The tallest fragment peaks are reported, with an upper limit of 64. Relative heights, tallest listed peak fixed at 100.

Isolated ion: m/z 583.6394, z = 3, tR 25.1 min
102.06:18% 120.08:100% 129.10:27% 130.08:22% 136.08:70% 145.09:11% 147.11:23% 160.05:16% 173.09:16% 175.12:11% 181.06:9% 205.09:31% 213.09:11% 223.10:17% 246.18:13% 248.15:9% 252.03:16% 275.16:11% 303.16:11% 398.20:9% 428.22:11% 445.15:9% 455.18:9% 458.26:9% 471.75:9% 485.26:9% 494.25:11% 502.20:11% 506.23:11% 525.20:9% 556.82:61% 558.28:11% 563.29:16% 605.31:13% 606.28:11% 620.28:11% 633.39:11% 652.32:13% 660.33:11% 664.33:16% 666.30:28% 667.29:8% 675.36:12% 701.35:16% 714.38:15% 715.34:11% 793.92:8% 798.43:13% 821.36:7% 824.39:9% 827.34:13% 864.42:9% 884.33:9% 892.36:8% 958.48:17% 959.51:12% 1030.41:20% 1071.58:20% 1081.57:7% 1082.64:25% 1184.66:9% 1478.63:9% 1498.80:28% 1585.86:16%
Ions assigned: 147.11 [y1 +K] | 246.18 [y2 +V] | 458.26 [y4 +PD] | 701.35 [y6 +EN] | 958.48 [y8 +EK] | 1071.58 [y9 +I] | 1184.66 [y10 +I] | 1498.80 [y14] | 1585.86 [y15 +S] | 129.10 [y1-H2O] | 660.33 [b7-H2O] | 223.10 [a2] | 136.08 [imm(Y)]
ID: YSTAAAIIEKENPDVK (confidence 99%)
Formula: C77H125N19O27 | Backbone bonds with an ion: 9 of 15 | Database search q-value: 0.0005 | Observed mass: 1747.896 Da

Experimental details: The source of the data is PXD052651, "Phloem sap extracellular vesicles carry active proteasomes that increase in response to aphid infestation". The sample analysed here came from Cucumis melo var. momordica. Sample details: material: phloem sap extracellular vesicles. Cleaved with trypsin. Recorded on TripleTOF 5600.